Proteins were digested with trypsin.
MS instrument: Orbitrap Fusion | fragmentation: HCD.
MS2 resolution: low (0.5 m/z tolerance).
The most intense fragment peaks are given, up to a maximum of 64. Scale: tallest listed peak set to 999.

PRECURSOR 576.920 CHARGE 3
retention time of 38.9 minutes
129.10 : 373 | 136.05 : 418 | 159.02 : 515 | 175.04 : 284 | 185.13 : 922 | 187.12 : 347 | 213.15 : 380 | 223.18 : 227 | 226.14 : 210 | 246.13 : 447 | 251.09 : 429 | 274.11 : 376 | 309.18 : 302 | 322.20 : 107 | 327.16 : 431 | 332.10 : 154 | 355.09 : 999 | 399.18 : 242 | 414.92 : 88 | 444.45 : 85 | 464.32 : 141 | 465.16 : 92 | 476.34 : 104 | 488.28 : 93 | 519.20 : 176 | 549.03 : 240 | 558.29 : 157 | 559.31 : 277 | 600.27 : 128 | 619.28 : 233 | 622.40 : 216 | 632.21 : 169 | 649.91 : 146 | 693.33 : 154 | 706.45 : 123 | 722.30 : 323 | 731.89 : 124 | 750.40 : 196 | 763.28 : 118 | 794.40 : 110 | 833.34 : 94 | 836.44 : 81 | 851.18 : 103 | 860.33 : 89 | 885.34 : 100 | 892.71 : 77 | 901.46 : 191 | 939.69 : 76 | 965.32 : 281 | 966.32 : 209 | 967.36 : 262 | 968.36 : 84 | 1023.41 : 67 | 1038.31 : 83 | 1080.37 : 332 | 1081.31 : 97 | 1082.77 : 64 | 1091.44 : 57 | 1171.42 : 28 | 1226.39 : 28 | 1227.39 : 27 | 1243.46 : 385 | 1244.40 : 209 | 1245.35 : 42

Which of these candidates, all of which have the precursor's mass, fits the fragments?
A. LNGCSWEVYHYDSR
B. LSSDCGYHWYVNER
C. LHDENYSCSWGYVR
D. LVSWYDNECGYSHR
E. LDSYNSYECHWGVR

D. Per candidate, the matched b and y ions number 2 for A, 1 for B, 3 for C, 10 for D and 3 for E.

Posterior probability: 99%
Marked peaks: 185.13: a2, 159.02: immonium W, 136.05: immonium Y, 1243.46: y10, 213.15: b2, 1080.37: y9, 722.30: y6, 175.04: y1, 965.32: y8, 399.18: y3, 619.28: y5, 622.40: y10++, 966.32: y8 13C, 1244.40: y10 13C, 706.45: y11-H2O++, 851.18: y7, 1081.31: y9 13C, 833.34: y7-H2O, 860.33: b7-H2O, 1226.39: y10-NH3, 1227.39: y10-NH3 13C